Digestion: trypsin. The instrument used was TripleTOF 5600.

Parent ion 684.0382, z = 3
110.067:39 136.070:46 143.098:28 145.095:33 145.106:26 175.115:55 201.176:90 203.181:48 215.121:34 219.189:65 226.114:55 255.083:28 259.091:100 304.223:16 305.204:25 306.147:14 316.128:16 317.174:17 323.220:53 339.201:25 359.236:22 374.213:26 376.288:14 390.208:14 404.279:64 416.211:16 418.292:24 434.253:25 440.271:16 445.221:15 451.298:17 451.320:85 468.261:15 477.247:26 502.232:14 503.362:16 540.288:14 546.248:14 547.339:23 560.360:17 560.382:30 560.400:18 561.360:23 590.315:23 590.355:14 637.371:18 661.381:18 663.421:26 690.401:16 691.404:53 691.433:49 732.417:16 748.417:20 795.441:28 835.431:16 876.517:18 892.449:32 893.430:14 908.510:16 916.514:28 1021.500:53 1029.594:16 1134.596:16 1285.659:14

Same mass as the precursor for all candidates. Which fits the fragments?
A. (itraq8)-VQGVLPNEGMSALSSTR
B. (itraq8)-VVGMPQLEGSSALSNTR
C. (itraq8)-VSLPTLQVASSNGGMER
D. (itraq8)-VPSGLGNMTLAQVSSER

B; (itraq8)-VVGMPQLEGSSALSNTR. In terms of matched b and y ions, the counts are 1 for A, 12 for B, 1 for C and 1 for D.

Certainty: 99%
Fragment assignments: 339.201 internal PQL, 376.288 a1, 390.208 y3, 404.279 b1, 416.211 internal LSNT, 477.247 y4, 560.360 b3, 590.315 y5, 691.404 b4, 835.431 y8, 892.449 y9, 916.514 b6, 1021.500 y10, 1029.594 b7, 1134.596 y11, 1285.659 b10-NH3